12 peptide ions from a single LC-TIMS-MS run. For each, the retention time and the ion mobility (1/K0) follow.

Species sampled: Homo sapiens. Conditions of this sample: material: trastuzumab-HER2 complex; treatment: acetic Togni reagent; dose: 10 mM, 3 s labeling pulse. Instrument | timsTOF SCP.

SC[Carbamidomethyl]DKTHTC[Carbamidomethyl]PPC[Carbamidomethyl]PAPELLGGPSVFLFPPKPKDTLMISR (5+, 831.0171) RT 41.5 min; 1/K0 = 1.043
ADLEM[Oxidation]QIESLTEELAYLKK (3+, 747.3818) RT 49.2 min; 1/K0 = 0.983
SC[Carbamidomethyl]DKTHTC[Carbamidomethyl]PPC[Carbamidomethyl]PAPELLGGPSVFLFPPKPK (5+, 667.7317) RT 40.3 min; 1/K0 = 0.923
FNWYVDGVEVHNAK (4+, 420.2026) RT 33.3 min; 1/K0 = 0.753
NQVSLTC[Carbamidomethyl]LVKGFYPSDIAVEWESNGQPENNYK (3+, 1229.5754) RT 45.3 min; 1/K0 = 1.145
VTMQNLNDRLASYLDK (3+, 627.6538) RT 36.2 min; 1/K0 = 0.849
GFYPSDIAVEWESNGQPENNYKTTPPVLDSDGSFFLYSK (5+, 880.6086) RT 46.0 min; 1/K0 = 0.975
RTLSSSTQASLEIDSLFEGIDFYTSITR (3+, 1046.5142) RT 51.5 min; 1/K0 = 1.048
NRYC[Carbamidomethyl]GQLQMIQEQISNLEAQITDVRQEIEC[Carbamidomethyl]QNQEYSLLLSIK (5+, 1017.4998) RT 52.8 min; 1/K0 = 1.109
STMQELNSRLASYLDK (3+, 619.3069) RT 37.1 min; 1/K0 = 0.863
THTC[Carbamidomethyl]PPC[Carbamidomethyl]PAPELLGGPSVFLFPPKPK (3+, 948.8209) RT 42.2 min; 1/K0 = 1.109
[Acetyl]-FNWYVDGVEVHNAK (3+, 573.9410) RT 38.0 min; 1/K0 = 0.871